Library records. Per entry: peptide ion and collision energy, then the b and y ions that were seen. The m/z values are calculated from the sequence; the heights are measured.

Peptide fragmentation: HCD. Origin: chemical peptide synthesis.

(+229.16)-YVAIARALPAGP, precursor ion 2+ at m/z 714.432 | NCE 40
116.07	37	y1+
173.09	84	y2+
244.13	26	y3+
341.18	79	y4+
393.23	100	b1+
452.28	41	b6++
454.27	9	y5+
487.80	16	b7++
492.30	52	b2+
544.34	14	b8++
563.34	67	b3+
592.87	8	b9++
628.39	7	b10++
656.90	7	b11++
676.42	54	b4+
681.40	3	y7+
747.46	22	b5+
752.44	10	y8+
865.53	11	y9+
903.56	7	b6+
936.56	27	y10+
974.60	3	b7+
1035.63	31	y11+
1087.68	3	b8+

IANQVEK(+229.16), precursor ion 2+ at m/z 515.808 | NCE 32
185.13	13	b2+
299.17	9	b3+
366.73	3	y4++
376.28	33	y1+
423.75	5	y5++
427.23	12	b4+
505.32	100	y2+
526.30	5	b5+
604.39	62	y3+
732.45	16	y4+
846.49	9	y5+

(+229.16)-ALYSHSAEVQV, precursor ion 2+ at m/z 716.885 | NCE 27
246.14	12	y2+
301.21	1	b1+
345.21	5	y3+
401.23	3	b5++
414.29	1	b2+
444.74	10	b6++
474.26	1	y4+
480.26	11	b7++
544.78	100	b8++
545.29	38	y5+
577.35	2	b3+
594.32	77	b9++
632.33	1	y6+
658.35	83	b10++
664.39	4	b4+
801.45	7	b5+
888.48	4	b6+
959.51	3	b7+
1088.56	8	b8+
1187.63	12	b9+

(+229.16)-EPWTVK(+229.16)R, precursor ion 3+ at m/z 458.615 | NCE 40
175.12	67	y1+
266.69	3	y2++
316.23	5	y3++
359.21	100	b1+
366.75	4	y4++
456.27	28	b2+
459.79	5	y5++
508.32	76	y6++
532.38	3	y2+
600.36	13	b6++
631.45	3	y3+
642.34	18	b3+
732.49	6	y4+
743.39	16	b4+
842.46	10	b5+
918.57	5	y5+
1015.62	7	y6+

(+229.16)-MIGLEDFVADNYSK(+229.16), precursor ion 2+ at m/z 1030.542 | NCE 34
361.21	100	b1+
376.28	38	y1+
463.31	44	y2+
474.29	56	b2+
531.32	38	b3+
626.37	19	y3+
644.40	33	b4+
740.41	89	y4+
773.44	29	b5+
855.44	28	y5+
888.47	81	b6+
926.48	48	y6+
1025.55	19	y7+
1035.54	37	b7+
1134.61	27	b8+
1172.61	41	y8+
1205.64	12	b9+
1287.64	19	y9+
1320.67	35	b10+
1416.68	15	y10+
1434.71	6	b11+
1529.77	4	y11+
1586.79	16	y12+
1597.78	4	b12+
1684.81	2	b13+
1699.87	7	y13+

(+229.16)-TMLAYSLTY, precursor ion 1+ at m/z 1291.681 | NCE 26
331.22	9	b1+
462.26	22	b2+
575.34	51	b3+
646.38	97	b4+
809.44	100	b5+
896.47	98	b6+
961.47	1	y8+
1009.56	84	b7+
1110.61	95	b8+